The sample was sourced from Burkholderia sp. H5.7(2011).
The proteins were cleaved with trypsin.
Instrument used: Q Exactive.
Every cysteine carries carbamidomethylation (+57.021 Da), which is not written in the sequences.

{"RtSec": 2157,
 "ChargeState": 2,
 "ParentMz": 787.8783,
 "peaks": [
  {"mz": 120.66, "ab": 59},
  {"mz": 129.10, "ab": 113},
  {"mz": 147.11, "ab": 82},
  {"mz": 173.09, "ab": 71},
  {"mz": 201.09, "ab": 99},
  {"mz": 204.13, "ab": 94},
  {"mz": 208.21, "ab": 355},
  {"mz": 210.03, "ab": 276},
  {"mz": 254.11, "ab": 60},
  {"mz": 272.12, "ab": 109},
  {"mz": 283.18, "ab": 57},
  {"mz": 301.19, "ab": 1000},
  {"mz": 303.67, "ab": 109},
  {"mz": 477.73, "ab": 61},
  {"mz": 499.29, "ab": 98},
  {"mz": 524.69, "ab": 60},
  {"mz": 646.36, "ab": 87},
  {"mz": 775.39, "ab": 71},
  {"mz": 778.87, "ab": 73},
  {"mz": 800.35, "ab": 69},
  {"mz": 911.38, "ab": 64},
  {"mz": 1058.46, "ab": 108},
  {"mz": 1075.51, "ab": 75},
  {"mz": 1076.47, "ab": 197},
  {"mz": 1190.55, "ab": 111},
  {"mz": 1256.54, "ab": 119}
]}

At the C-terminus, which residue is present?
Lysine [K].

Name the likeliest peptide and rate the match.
{"EAALDYHEFPTPGK": "99%"}

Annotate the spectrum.
301.19: y3
1076.47: b9
129.10: y1-H2O
1190.55: y10
272.12: b3
1058.46: b9-H2O
201.09: b2
499.29: y5
204.13: y2
646.36: y6
147.11: y1
1075.51: y9
778.87: prec-H2O^2
775.39: y7
173.09: a2
800.35: b7
254.11: b3-H2O
283.18: y3-H2O